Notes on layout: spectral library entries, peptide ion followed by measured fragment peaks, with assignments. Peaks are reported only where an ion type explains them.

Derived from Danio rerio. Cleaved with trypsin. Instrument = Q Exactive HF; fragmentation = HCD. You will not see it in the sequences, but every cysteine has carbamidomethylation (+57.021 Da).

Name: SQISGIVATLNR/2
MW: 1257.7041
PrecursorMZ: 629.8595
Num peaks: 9
175.119 34 y1
199.072 14 b2-NH3
216.098 100 b2
329.183 18 b3
574.335 19 y5
673.411 36 y6
843.510 36 y8
930.539 88 y9
1043.631 42 y10
P(correct): 99%